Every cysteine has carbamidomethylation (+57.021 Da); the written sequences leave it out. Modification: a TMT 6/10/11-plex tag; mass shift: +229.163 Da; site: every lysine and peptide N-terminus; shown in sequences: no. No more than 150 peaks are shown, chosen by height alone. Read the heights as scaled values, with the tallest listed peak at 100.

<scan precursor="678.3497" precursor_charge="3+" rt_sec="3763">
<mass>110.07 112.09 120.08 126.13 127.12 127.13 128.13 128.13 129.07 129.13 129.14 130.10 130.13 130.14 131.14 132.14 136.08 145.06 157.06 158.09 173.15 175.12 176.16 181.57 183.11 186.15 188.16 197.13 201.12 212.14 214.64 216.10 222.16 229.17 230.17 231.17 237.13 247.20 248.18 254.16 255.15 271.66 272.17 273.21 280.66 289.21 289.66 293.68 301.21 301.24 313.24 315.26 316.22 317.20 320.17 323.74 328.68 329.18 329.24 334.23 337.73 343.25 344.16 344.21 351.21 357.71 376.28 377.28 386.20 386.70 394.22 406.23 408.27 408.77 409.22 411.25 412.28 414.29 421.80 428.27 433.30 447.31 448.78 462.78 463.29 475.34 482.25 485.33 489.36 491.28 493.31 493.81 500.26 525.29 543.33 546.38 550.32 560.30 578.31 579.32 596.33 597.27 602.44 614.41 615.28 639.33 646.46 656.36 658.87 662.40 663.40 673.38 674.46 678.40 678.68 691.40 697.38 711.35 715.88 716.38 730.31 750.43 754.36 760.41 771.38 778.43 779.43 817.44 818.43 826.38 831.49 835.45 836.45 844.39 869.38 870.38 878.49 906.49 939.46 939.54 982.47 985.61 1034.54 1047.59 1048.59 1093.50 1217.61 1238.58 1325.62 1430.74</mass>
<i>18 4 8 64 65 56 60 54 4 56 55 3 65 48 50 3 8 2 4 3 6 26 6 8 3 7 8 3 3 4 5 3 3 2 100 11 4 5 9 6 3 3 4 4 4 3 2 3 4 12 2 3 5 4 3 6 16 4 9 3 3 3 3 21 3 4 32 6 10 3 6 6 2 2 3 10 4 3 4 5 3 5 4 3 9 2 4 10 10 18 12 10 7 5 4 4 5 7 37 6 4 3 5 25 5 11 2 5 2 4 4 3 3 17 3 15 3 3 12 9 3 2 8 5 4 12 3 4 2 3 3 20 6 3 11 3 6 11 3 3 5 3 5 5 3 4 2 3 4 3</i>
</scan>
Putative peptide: NFSLSGAQIDDNNPRR
How sure: 99%
Modified residues: only the fixed ones
Theoretical neutral mass: 2032.0289 Da
Intensity explained: 69%
From protein: Dihydropyrimidinase-related protein 1 (Crmp1, P97427)
Residues: 538-553
Cleavage: one end was not made by the enzyme
Annotation:
imm(R-NH3): 112.09
imm(F): 120.08
tag reporter: 126.13
tag reporter: 127.12
tag reporter: 127.13
tag reporter: 128.13
tag reporter: 128.13
tag reporter: 129.13
tag reporter: 129.14
tag reporter: 130.13
tag reporter: 130.14
tag reporter: 131.14
tag reporter isotope: 132.14
y1-NH3: 158.09
y1: 175.12
y3++: 214.64
internal SGA: 216.10
tag ion: 230.17
tag ion isotope: 231.17
y4++: 271.66
a1: 316.22
y5-NH3++: 320.17
y5++: 328.68
internal LSGA: 329.18
internal SGAQ: 344.16
b1: 344.21
y6++: 386.20
y6++ isotope: 386.70
y3-NH3: 411.25
y3: 428.27
a2: 463.29
internal NNPR: 482.25
b2: 491.28
y4-NH3: 525.29
a3: 550.32
b3-H2O: 560.30
b3: 578.31
b3 isotope: 579.32
y5-NH3: 639.33
y5: 656.36
a4: 663.40
b4-H2O: 673.38
b4: 691.40
a5: 750.43
y6-NH3: 754.36
y6: 771.38
b5: 778.43
b5 isotope: 779.43
b6-H2O: 817.44
b6-NH3: 818.43
b6: 835.45
b6 isotope: 836.45
y7-NH3: 869.38
y7-NH3 isotope: 870.38
a7: 878.49
b7: 906.49
y8-NH3: 982.47
b8: 1034.54
y11-NH3: 1238.58
y12-NH3: 1325.62

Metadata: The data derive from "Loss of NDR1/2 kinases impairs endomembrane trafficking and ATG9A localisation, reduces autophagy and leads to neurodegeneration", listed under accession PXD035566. Sample origin: Mus musculus. Recorded for this sample: strain: C57BL/6J background; material: hippocampus; time: postnatal day 20; extract: total proteome (phospho-enrichment flow-through), high-pH reversed-phase fraction; tmt mix: 5 control and 5 Ndr1/2 double knockout hippocampi; fraction: high-pH fraction 4. Digestion: trypsin. The mass spectrometer used was Orbitrap Eclipse, with HCD as the fragmentation method.